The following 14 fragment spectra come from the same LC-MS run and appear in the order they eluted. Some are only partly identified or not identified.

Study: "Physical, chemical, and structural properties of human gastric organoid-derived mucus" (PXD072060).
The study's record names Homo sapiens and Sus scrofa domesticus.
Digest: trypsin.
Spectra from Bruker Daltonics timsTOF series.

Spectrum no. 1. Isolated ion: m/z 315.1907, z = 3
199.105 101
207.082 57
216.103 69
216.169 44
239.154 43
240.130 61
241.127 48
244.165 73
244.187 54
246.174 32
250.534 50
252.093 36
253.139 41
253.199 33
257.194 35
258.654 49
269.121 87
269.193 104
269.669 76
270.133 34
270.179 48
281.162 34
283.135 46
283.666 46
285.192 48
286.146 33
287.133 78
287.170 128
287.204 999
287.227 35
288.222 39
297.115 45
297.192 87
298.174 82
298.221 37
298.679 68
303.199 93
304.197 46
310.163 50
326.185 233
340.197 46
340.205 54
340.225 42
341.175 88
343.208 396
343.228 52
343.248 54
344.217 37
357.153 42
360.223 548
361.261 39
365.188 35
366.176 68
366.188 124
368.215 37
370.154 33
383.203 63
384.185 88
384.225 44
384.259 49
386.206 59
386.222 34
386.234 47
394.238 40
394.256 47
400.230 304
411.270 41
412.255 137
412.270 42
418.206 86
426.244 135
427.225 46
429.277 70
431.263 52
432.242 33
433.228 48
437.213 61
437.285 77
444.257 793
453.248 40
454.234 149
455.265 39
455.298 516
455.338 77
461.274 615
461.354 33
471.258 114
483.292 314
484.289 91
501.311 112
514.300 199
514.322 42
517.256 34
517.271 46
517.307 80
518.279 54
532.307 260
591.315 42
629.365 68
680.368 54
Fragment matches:
m/z 303.20: y3 +GVK
m/z 360.22: y4 +G
m/z 461.27: y5 +T
m/z 532.31: y6 +A
m/z 629.37: y7 +P
m/z 244.17: b2 +K[+28.0313]S
m/z 412.26: b4 +AP
m/z 483.29: b5 +A
m/z 285.19: y3-H2O
m/z 514.30: y6-H2O
m/z 297.19: b3-H2O
m/z 298.17: b3-NH3
m/z 283.67: b6-H2O++
m/z 680.37: b8-H2O
m/z 216.17: a2
m/z 287.20: a3
m/z 384.26: a4
m/z 455.30: a5
m/z 287.13: internal-ATGG
m/z 384.19: internal-PATGG
Peptide matches:
1. K[+28.0313]SAPATGGVK (prob. 85%)

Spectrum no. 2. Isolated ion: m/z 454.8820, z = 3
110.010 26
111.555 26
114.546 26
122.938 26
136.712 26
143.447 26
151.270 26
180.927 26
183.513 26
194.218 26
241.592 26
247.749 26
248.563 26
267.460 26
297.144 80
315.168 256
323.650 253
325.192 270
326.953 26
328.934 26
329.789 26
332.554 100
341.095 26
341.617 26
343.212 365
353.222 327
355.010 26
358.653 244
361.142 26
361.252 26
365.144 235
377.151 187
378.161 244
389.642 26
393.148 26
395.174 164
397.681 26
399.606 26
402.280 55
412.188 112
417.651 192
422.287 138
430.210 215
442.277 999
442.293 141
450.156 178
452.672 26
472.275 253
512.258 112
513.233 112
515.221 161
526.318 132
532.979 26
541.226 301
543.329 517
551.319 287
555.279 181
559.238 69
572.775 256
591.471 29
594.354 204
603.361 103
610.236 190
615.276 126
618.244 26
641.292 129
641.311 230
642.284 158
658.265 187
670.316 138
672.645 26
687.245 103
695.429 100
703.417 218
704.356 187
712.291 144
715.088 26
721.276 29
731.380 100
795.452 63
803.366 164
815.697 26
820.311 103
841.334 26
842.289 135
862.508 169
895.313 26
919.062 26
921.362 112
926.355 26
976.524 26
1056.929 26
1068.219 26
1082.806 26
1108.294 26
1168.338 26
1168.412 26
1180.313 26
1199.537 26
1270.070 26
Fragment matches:
m/z 343.21: y3 +APR
m/z 442.28: y4 +V
m/z 543.33: y5 +T
m/z 559.24: b5
m/z 820.31: b7 +TC[+57.0215]
m/z 921.36: b8 +T
m/z 572.78: y10-H2O++
m/z 412.19: b4-H2O
m/z 541.23: b5-H2O
m/z 642.28: b6-H2O
Peptide matches:
1. EAQTETC[+57.0215]TVAPR (prob. 25%)

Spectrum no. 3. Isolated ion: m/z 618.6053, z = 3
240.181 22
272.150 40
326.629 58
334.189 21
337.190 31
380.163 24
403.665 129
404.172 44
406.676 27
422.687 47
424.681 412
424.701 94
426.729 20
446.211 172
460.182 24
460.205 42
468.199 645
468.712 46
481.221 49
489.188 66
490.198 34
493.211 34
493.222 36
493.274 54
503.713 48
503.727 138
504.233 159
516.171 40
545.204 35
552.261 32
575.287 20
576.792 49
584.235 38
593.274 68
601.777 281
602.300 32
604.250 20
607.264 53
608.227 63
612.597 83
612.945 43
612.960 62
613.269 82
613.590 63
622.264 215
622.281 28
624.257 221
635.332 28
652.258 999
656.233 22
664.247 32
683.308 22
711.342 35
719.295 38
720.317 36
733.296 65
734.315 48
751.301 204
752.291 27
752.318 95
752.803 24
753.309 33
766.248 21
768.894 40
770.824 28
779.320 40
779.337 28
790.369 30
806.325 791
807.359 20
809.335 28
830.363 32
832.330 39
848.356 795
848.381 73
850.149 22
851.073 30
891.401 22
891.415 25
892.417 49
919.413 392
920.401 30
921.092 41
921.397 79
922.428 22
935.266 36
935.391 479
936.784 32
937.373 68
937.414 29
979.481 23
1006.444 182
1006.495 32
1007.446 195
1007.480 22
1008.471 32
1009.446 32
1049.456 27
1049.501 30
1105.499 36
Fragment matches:
m/z 493.22: y4
m/z 622.26: y5 +E
m/z 751.30: y6 +E
m/z 848.36: y7 +P
m/z 424.68: y7++
m/z 935.39: y8 +S
m/z 468.20: y8++
m/z 1105.50: y10 +GI
m/z 601.78: y11++ +P
m/z 683.31: y12++ +Y
m/z 489.19: b4
m/z 652.26: b5 +Y
m/z 326.63: b5++
m/z 806.33: b7 +PG
m/z 403.67: b7++
m/z 919.41: b8 +I
m/z 460.21: b8++
m/z 1006.44: b9 +S
m/z 503.73: b9++
m/z 604.25: y5-H2O
m/z 733.30: y6-H2O
m/z 593.27: y11-NH3++
m/z 752.29: b13-H2O++
m/z 752.80: b13-NH3++
m/z 404.17: a3
m/z 624.26: a5
m/z 891.42: a8
m/z 612.60: precursor-H2O+++
m/z 504.23: b9++ M+1
m/z 753.31: b13-NH3++ M+1
m/z 1007.45: b9 M+1
Peptide matches:
1. RN[+0.9840]C[+57.0215]GYPGISPEEC[+57.0215]ASR (prob. 98%)
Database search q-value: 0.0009; From protein: Trefoil factor 2 (TFF2, Q03403); Position in protein: 89-104

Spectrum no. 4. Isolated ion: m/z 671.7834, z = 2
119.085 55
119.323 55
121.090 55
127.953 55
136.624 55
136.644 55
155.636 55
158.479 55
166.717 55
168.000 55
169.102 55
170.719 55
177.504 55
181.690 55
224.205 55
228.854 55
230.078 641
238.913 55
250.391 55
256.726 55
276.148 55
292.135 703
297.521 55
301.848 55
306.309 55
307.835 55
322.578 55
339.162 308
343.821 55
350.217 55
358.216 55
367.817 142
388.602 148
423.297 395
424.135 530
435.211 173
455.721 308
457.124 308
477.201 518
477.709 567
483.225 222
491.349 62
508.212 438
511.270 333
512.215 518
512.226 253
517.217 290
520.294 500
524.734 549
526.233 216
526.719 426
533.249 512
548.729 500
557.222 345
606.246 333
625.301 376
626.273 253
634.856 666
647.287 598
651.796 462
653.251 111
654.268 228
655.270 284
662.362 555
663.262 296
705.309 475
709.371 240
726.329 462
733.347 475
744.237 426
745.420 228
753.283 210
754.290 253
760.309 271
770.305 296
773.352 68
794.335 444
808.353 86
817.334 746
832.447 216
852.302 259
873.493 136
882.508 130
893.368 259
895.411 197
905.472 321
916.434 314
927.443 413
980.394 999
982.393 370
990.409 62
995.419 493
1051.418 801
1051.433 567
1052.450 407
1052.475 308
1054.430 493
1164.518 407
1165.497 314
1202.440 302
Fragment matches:
m/z 292.14: y2 +LC[+57.0215]
m/z 526.23: y4 +YA
m/z 654.27: b6
m/z 817.33: b7 +Y
m/z 980.39: b8 +Y
m/z 1051.43: b9 +A
m/z 1164.52: b10 +L
m/z 517.22: b9-H2O++
m/z 626.27: a6
m/z 663.26: precursor-NH3++
Peptide matches:
1. DLAGHC[+57.0215]YYALC[+57.0215] (prob. 95%)
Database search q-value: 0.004; From protein: Mucin-5AC (MUC5AC, P98088); Position in protein: 4802-4812

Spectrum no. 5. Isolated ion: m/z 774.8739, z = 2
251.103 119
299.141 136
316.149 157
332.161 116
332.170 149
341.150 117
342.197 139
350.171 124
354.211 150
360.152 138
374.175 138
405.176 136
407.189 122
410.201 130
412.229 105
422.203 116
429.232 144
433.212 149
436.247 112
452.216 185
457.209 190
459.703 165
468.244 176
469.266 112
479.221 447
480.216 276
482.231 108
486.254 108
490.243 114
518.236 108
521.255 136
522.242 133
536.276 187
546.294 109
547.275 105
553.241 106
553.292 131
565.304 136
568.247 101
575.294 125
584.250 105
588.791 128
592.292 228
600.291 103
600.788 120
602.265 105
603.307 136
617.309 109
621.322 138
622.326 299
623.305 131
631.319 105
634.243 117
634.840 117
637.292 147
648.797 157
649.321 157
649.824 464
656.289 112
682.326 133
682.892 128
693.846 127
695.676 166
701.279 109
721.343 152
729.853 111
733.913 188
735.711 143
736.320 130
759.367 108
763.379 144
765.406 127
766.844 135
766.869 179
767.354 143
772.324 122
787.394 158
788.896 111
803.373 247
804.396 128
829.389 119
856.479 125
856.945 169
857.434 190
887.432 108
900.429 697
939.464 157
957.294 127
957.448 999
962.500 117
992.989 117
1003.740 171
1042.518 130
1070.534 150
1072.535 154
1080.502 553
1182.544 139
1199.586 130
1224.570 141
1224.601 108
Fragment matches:
m/z 803.37: y9
m/z 957.45: y11 +GP
m/z 1070.53: y12 +L
m/z 1199.59: y13 +E
m/z 600.29: y13++
m/z 649.82: y14++ +V
m/z 251.10: b2 +YS
m/z 350.17: b3 +V
m/z 479.22: b4 +E
m/z 592.29: b5 +L
m/z 649.32: b6 +G
m/z 518.24: y5-NH3
m/z 1182.54: y13-NH3
m/z 332.16: b3-H2O
m/z 939.46: b10-H2O
m/z 621.32: a6
m/z 316.15: internal-SVE
m/z 429.23: internal-SVEL
m/z 600.79: y13++ M+1
Peptide matches:
1. YSVELGPGPGGDMAAK (prob. 90%)
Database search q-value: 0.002; From protein: Potassium-transporting ATPase alpha chain 1 (ATP4A, P20648); Position in protein: 10-25

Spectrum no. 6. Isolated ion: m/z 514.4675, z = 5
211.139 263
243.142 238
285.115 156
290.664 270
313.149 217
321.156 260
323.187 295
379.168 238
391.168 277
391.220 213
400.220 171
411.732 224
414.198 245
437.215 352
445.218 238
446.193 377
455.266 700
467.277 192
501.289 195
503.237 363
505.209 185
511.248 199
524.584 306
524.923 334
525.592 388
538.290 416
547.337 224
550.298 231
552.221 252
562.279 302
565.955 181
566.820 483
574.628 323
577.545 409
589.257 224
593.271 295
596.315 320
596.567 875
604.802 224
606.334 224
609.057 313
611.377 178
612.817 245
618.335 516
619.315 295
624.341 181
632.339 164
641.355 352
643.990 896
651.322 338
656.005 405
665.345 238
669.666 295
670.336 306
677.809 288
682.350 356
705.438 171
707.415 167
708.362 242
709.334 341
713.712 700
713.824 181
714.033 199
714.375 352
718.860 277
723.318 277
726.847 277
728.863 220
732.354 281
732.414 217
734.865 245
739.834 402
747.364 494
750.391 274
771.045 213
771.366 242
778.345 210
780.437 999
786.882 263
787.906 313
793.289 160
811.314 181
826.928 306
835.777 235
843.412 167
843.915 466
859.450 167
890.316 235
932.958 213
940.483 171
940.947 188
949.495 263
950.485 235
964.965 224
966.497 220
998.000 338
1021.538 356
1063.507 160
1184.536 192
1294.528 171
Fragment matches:
m/z 780.44: y7
m/z 940.48: y8 +C[+57.0215]
m/z 1184.54: y10 +DE
m/z 524.58: y13+++ +HHL
m/z 562.28: y14+++ +I
m/z 414.20: b4
m/z 511.25: b5 +P
m/z 624.34: b6 +L
m/z 771.37: b7 +M[+15.9949]
m/z 750.39: b13++
m/z 709.33: y12-NH3++
m/z 606.33: b6-H2O
m/z 524.92: y13+++ M+1
Peptide matches:
1. TSN[-17.0265]KPLM[+15.9949]IIHHLDEC[+57.0215]PHSQALK (prob. 35%)

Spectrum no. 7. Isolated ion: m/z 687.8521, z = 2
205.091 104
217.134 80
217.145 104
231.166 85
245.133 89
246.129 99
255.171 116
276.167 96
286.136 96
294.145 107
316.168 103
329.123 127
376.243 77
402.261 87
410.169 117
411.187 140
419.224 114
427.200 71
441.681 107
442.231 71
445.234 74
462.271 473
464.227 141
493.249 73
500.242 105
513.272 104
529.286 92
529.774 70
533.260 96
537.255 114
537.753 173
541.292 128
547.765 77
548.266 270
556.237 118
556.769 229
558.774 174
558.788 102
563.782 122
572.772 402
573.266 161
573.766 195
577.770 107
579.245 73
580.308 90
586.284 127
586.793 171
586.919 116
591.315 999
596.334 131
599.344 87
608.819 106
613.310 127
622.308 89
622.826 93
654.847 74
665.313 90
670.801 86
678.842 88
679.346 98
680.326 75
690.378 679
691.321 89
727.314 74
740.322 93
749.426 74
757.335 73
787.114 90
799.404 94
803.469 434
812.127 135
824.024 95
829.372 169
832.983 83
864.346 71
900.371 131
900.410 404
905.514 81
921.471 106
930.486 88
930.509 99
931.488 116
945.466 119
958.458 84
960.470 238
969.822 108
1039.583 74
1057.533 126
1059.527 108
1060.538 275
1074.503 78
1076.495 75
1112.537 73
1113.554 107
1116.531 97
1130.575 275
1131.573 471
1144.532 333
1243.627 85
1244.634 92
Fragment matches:
m/z 231.17: y2 +VL
m/z 930.49: y8
m/z 1059.53: y9 +E
m/z 1130.58: y10 +A
m/z 245.13: b2 +ML
m/z 316.17: b3 +A
m/z 958.46: b8
m/z 537.26: b9++ +D
m/z 1144.53: b10 +A
m/z 572.77: b10++
m/z 622.31: b11++ +V
m/z 1112.54: y10-H2O
m/z 1113.55: y10-NH3
m/z 427.20: b4-H2O
m/z 613.31: b11-H2O++
m/z 217.13: a2
m/z 1116.53: a10
m/z 678.84: precursor-H2O++
m/z 679.35: precursor-NH3++
Peptide matches:
1. MLAEDELRDAVL (prob. 99%)
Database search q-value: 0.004

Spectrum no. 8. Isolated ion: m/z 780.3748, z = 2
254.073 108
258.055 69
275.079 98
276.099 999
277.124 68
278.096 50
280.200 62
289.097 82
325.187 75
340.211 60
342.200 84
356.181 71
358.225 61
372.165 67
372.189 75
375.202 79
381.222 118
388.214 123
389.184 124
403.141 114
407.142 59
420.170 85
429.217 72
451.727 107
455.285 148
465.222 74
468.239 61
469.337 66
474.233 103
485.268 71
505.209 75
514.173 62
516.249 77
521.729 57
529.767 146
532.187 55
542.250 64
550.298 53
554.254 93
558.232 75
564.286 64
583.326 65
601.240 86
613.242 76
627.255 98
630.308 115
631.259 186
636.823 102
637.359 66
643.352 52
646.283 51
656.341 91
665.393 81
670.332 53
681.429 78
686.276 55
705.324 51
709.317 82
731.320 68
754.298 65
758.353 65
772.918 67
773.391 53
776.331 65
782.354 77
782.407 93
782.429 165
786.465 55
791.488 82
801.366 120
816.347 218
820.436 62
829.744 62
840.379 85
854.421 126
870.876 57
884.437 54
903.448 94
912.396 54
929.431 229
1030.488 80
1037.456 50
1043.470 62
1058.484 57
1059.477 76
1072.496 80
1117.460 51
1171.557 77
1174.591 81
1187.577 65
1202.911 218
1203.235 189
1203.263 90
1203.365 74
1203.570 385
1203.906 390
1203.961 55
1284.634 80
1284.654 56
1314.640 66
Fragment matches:
m/z 276.10: y2 +PC[+57.0215]
m/z 389.18: y3 +I
m/z 631.26: b5
m/z 816.35: b7 +GQ
m/z 929.43: b8 +L
m/z 1058.48: b9 +E
m/z 1171.56: b10 +I
m/z 1284.63: b11 +I
m/z 912.40: b8-NH3
m/z 275.08: internal-C[+57.0215]GG
m/z 403.14: internal-QC[+57.0215]GG
Peptide matches:
1. VWQC[+57.0215]GGQLEIIPC[+57.0215] (prob. 99%)
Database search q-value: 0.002

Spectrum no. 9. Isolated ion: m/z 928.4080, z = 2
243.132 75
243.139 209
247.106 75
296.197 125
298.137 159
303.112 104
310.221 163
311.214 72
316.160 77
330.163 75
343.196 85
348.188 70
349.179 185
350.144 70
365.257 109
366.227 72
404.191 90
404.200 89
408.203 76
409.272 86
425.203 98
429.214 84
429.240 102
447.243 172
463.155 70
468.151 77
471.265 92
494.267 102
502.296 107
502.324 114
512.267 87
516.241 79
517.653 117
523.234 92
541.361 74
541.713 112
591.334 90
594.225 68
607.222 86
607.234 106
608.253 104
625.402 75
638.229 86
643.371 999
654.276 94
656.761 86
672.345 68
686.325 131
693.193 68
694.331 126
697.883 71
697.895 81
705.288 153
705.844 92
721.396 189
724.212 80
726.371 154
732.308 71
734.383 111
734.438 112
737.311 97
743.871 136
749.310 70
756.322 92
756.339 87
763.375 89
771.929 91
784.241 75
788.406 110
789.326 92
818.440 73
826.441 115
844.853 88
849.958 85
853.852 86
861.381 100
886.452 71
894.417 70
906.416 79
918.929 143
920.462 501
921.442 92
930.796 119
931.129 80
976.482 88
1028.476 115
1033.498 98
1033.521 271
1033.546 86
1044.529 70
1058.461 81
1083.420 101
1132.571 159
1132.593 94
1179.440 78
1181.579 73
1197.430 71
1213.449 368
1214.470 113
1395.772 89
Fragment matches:
m/z 447.24: y4
m/z 643.37: y6 +PV
m/z 1213.45: b11
m/z 243.13: y2-H2O
m/z 330.16: y3-H2O
m/z 429.24: y4-H2O
Peptide matches:
1. TC[+57.0215]GLC[+57.0215]GDFNGMPVVSEL (prob. 60%)

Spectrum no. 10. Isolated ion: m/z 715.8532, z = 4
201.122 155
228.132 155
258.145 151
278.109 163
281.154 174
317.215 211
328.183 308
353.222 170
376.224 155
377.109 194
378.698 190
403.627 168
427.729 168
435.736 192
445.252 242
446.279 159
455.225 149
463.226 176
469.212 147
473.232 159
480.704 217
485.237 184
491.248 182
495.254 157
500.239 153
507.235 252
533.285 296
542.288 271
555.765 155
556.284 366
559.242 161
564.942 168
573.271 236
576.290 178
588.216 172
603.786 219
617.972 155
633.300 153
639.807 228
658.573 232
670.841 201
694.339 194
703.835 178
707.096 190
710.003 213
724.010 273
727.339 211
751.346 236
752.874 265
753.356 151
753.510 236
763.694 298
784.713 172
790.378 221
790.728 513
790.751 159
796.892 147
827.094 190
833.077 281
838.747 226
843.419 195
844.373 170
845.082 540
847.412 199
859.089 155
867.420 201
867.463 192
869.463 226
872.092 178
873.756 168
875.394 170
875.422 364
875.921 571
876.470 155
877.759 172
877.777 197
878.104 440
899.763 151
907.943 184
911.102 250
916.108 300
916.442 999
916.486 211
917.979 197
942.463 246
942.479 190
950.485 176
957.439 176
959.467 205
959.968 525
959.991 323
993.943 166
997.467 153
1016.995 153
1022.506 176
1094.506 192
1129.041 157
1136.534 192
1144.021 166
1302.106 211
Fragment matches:
m/z 317.22: y3 +AVK
m/z 869.46: y7
m/z 639.81: y10++ +N[+0.9840]M[+15.9949]F
m/z 703.84: y11++ +Q
m/z 753.36: y12++ +V
m/z 796.89: y13++ +S
m/z 847.41: y14++ +T
m/z 875.92: y15++ +G
m/z 959.97: y17++ +PA
m/z 1017.00: y18++ +N
m/z 724.01: y19+++ +H
m/z 1129.04: y20++ +S
m/z 790.73: y21+++ +L
m/z 845.08: y22+++ +Y
m/z 878.10: y23+++ +V
m/z 916.44: y24+++ +D
m/z 328.18: b3 +LDV
m/z 491.25: b4 +Y
m/z 942.46: b8
m/z 573.27: y9-H2O++
m/z 867.42: y15-NH3++
m/z 473.23: b4-H2O
m/z 463.23: b8-NH3++
m/z 1022.51: b9-NH3
m/z 201.12: a2
m/z 376.22: internal-VYL
Peptide matches:
1. LDVYLSHNPAGTSVQN[+0.9840]M[+15.9949]FHWTQAVK (prob. 80%)
2. LDVYLSHNPAGTSVQNM[+15.9949]FHWTQ[+0.9840]AVK (prob. 5%)
3. LDVYLSHNPAGTSVQ[+0.9840]NM[+15.9949]FHWTQAVK (prob. 5%)
The doubt is over which residue is modified.
From protein: Gastric triacylglycerol lipase (LIPF, P07098); Position in protein: 275-299

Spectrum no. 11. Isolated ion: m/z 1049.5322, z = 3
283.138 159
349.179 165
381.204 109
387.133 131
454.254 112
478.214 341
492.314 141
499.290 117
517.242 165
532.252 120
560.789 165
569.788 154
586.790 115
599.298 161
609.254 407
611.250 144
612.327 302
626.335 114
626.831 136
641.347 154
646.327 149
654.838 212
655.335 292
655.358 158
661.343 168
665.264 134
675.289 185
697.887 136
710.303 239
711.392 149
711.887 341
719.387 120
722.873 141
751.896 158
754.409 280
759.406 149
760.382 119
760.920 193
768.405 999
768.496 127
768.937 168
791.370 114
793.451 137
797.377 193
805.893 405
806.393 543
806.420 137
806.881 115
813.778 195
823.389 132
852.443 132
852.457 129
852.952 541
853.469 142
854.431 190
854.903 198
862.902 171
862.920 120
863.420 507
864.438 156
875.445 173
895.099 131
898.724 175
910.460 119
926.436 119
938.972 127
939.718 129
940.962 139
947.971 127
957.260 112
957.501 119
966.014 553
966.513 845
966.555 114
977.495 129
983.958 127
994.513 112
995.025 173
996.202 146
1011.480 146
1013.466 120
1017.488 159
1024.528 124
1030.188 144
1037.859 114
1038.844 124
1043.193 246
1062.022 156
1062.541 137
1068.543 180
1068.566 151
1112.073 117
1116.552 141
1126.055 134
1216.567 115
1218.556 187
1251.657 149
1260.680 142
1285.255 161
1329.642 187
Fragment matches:
m/z 349.18: y3 +SDK
m/z 478.21: y4 +E
m/z 609.25: y5 +M
m/z 710.30: y6 +T
m/z 823.39: y7 +L
m/z 1011.48: y9 +ST
m/z 805.89: y15++
m/z 862.92: y16++ +N
m/z 947.97: y18++ +GI
m/z 1024.53: b8
m/z 569.79: b9++ +N
m/z 1251.66: b10 +L
m/z 626.34: b10++
m/z 654.84: b11++ +G
m/z 711.39: b12++ +I
m/z 768.41: b13++ +N
m/z 852.44: b15++ +PA
m/z 966.01: b17++ +NI
m/z 994.51: b18++ +G
m/z 797.38: y15-NH3++
m/z 910.46: y17-H2O++
m/z 938.97: y18-H2O++
m/z 1116.55: y21-H2O++
m/z 560.79: b9-H2O++
m/z 646.33: b11-NH3++
m/z 759.41: b13-H2O++
m/z 957.50: b17-NH3++
m/z 1043.19: precursor-H2O+++
m/z 626.83: b10++ M+1
m/z 655.34: b11++ M+1
m/z 806.39: y15++ M+1
m/z 852.95: b15++ M+1
m/z 863.42: y16++ M+1
m/z 966.51: b17++ M+1
Peptide matches:
1. FQEHLQLQNLGINPANIGFSTLTMESDK selected as M+1 (prob. 60%)
2. FQEHLQLQNLGINPAN[+0.9840]IGFSTLTMESDK (prob. 5%)
The 1 Da shift has two readings: isotope or deamidation.

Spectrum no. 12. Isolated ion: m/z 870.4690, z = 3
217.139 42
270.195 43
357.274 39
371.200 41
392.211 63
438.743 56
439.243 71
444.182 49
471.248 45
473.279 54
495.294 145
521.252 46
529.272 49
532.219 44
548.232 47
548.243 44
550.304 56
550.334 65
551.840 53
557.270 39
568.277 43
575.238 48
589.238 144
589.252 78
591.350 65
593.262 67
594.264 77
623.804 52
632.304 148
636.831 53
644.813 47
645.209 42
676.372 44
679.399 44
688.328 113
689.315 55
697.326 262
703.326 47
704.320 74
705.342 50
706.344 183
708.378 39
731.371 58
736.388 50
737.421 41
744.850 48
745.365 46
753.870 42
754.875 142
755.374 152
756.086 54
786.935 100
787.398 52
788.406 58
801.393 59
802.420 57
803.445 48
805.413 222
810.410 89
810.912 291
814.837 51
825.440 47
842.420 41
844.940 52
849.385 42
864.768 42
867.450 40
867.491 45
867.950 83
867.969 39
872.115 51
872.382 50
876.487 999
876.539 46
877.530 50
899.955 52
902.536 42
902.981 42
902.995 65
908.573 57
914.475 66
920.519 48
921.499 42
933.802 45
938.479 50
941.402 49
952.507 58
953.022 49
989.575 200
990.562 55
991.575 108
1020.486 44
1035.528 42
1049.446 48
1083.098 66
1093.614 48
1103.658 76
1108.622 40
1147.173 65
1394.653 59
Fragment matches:
m/z 591.35: y5
m/z 876.49: y8 +PTS
m/z 438.74: y8++
m/z 989.58: y9 +I
m/z 495.29: y9++
m/z 551.84: y10++ +L
m/z 593.26: b5
m/z 706.34: b6 +L
m/z 805.41: b7 +V
m/z 1020.49: b9 +SQ
m/z 575.24: b5-H2O
m/z 688.33: b6-H2O
m/z 689.32: b6-NH3
m/z 787.40: b7-H2O
m/z 439.24: y8++ M+1
m/z 594.26: b5 M+1
m/z 788.41: b7-H2O M+1
Peptide matches:
1. ESVNYLVSQQNMLLIPTSFSPLK selected as M+1 (prob. 75%)

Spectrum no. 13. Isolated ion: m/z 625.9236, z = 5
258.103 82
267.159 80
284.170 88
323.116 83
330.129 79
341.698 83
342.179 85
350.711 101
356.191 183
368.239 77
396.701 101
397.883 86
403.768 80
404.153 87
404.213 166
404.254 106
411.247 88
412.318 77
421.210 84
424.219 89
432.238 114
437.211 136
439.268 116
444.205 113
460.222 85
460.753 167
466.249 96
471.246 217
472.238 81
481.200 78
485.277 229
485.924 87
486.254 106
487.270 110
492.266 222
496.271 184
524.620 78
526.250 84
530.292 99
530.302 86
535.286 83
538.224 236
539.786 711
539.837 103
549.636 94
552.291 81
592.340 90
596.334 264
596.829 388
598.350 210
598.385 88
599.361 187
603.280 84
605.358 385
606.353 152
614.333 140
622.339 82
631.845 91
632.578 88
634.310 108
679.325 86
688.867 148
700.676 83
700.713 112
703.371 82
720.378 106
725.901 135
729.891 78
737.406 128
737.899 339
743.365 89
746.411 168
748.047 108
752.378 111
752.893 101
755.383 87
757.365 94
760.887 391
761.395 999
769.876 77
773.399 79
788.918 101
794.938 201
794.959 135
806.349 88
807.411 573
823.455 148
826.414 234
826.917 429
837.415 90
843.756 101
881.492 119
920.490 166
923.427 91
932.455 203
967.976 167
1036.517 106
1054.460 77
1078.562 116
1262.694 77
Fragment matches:
m/z 284.17: y2 +HK
m/z 492.27: y4 +HA
m/z 605.36: y5 +L
m/z 720.38: y6 +D
m/z 807.41: y7 +S
m/z 404.21: y7++
m/z 920.49: y8 +L
m/z 460.75: y8++
m/z 496.27: y9++ +A
m/z 1078.56: y10 +S
m/z 539.79: y10++
m/z 1262.69: y12 +AL
m/z 631.85: y12++
m/z 737.90: y14++ +PN[+0.9840]
m/z 1036.52: y19++
m/z 748.05: y21+++ +VA
m/z 485.28: b5
m/z 598.35: b6 +L
m/z 596.33: b12++
m/z 397.88: b12+++
m/z 703.37: b14++ +VD
m/z 760.89: b15++ +D
m/z 826.41: b16++ +M
m/z 932.46: b18++ +PN[+0.9840]
m/z 967.98: b19++ +A
m/z 487.27: y9-H2O++
m/z 341.70: b7-NH3++
m/z 752.38: b15-NH3++
m/z 923.43: b18-H2O++
m/z 330.13: internal-VDD
m/z 356.19: internal-NAVA
m/z 826.92: b16++ M+1
Peptide matches:
1. KVADALTNAVAHVDDMPN[+0.9840]ALSALSDLHAHK (prob. 55%)
2. KVADALTN[+0.9840]AVAHVDDMPNALSALSDLHAHK (prob. 30%)
3. KVADALTNAVAHVDDMPNALSALSDLHAHK selected as M+1 (prob. 5%)
From protein: Hemoglobin subunit alpha (HBA1, P69905); Position in protein: 62-91

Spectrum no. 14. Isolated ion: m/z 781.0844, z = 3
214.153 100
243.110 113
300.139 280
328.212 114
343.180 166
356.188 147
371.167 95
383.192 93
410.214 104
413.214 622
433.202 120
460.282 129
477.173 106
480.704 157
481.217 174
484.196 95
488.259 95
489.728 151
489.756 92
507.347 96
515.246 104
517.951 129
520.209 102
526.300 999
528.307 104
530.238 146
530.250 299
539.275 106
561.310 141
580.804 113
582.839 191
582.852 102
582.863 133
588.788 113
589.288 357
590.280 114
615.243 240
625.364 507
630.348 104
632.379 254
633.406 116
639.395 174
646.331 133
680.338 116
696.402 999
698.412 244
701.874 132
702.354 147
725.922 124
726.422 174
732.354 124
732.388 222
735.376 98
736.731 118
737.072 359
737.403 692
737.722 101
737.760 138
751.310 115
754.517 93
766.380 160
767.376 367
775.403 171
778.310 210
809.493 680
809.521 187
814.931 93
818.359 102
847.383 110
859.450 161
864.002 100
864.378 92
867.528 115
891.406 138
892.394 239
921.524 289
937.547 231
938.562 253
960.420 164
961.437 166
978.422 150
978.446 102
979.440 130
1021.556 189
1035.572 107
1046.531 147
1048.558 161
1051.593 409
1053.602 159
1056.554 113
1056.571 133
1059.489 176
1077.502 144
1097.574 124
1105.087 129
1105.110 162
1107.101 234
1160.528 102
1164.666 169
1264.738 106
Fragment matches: no assignments
Peptide matches: no reliable match